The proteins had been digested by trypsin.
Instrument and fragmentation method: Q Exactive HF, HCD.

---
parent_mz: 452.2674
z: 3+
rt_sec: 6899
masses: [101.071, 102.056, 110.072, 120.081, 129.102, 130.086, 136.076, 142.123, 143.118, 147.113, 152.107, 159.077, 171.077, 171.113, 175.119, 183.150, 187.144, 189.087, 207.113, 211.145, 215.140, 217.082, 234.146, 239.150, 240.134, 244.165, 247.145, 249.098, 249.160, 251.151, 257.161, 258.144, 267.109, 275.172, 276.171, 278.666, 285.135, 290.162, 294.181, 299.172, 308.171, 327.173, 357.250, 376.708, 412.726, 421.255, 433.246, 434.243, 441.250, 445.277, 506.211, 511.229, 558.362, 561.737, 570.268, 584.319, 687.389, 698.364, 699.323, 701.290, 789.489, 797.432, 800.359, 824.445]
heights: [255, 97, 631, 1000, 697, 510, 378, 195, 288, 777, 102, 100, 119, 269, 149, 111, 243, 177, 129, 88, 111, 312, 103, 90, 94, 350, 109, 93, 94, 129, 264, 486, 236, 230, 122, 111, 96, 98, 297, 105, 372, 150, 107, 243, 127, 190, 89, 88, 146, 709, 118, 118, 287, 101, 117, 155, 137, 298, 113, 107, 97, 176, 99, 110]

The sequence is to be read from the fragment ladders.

Precursor: m/z 452.2674; charge: 3+; neutral mass: 1353.780 Da.

y ions, from the C-terminus, starting at water plus a proton (19.018):
y1 147.113: +128.095 = K
y2 275.172: +128.059 = Q
y4 445.277: +170.105 = a gap (could be A + V, or G + L/I, in either order)
y5 558.362: +113.085 = L/I
From the last y ion to the intact peptide (MH+): 796.43 = a stretch that the mass alone does not identify

b series, reading in from the N-terminus, initial value a proton (1.007):
b2 171.113: +170.106 = a gap (could be A + V, or G + L/I, in either order)
b3 308.171: +137.058 = H
b4 421.255: +113.084 = L/I
b5 584.319: +163.064 = Y
b6 698.364: +114.045 = N
b7 797.432: +99.068 = V

Together the steps give [gap 170.106]HLYNVL[gap 170.105]QK, with each open stretch written as its mass. L is written for L/I.

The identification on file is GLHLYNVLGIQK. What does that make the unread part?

170.106: GL, 170.106 by calculation
170.105: GI, 170.106 by calculation
Calculated mass 1353.777 Da; observed 1353.780 Da.

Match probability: 99%
Peak labels: 147.113 -> y1, 275.172 -> y2, 445.277 -> y4, 558.362 -> y5, 171.113 -> b2, 308.171 -> b3, 421.255 -> b4, 584.319 -> b5, 698.364 -> b6, 797.432 -> b7, 129.102 -> y1-H2O, 130.086 -> y1-NH3, 257.161 -> y2-H2O, 258.144 -> y2-NH3, 290.162 -> b3-H2O, 143.118 -> a2, 251.151 -> LH internal, 299.172 -> GIQ internal, 101.071 -> Imm-Q, 110.072 -> Imm-H, 136.076 -> Imm-Y